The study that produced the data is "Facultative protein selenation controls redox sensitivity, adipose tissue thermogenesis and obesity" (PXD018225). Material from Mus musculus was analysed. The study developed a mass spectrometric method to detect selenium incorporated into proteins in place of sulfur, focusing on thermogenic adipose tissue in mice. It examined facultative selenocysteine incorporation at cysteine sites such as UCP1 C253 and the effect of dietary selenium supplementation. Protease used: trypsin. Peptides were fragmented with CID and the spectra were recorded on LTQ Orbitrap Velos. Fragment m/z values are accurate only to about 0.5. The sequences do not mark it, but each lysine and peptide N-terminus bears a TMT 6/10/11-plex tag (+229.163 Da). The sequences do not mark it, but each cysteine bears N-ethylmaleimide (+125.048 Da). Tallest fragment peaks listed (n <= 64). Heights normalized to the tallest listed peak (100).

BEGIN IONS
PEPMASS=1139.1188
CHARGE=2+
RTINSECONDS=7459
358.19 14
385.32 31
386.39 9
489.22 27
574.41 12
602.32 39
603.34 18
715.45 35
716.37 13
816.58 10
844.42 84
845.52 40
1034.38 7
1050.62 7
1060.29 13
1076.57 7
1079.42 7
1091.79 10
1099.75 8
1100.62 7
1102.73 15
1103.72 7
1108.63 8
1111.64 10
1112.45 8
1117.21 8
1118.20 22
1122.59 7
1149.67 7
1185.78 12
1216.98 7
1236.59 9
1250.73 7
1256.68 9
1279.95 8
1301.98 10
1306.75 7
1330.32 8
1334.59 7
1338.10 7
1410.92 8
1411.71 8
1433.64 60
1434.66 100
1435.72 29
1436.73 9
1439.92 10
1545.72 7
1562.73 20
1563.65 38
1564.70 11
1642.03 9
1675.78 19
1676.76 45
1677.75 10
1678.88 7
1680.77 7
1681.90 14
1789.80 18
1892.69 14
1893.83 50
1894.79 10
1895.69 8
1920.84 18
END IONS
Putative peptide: QMIIEPTSPCLLPDPLR
Reliability: 99%
Chemical formula: C99[13C]4H170N23[15N]O29S2 | Precursor error: +5.2 ppm | Share of listed intensity explained: 42% | Cleavages seen: 7 of 16 | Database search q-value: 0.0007 | Protein match: Mitochondrial import inner membrane translocase subunit TIM50 (Timm50, Q9D880) | Taxon: Mus musculus | Order taken from the database: P6-L12, P13-D14, P15-R17
Peaks accounted for: y(3) = 385.32, y(12) = 1433.64, y(13) = 1562.73, y(14) = 1675.78, b(1) = 358.19, b(2) = 489.22, b(3) = 602.32, b(4) = 715.45, b(5) = 844.42, b(12) = 1680.77, y(8)-NH3 = 1034.38, y(13)-NH3 = 1545.72, b(8)-H2O = 1111.64, a(3) = 574.41, a(5) = 816.58, y(3) isotope = 386.39, b(3) isotope = 603.34, b(4) isotope = 716.37, b(5) isotope = 845.52